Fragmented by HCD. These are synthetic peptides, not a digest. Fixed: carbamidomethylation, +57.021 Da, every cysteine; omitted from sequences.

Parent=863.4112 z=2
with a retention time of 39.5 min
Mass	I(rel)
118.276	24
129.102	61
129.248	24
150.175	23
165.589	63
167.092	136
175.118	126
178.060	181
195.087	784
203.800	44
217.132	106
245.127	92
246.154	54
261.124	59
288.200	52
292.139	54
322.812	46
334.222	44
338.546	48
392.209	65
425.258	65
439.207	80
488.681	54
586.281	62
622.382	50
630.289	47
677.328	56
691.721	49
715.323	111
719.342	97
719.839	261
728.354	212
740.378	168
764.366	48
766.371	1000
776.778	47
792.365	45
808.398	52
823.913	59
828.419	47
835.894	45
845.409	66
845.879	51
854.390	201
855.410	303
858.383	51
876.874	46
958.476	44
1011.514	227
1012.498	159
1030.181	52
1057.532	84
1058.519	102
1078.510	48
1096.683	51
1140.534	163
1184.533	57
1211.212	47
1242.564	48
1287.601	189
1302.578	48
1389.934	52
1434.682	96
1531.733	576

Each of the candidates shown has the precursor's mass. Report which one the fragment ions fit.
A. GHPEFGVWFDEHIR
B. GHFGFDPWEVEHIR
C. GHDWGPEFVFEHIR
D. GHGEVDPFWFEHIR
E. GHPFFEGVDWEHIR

(E)

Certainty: confident, 99%
Annotated peaks: a2 at 167.092 | y1 at 175.118 | b2 at 195.087 | PF-CO internal at 217.132 | PF internal at 245.127 | y2 at 288.200 | b3 at 292.139 | y3 at 425.258 | b4 at 439.207 | b5 at 586.281 | PFFEGV internal at 677.328 | b6 at 715.323 | y5 at 740.378 | y12++ at 766.371 | precursor-H2O++ at 854.390 | y6 at 855.410 | y8 at 1011.514 | y9 at 1140.534 | y10 at 1287.601 | y11 at 1434.682 | y12 at 1531.733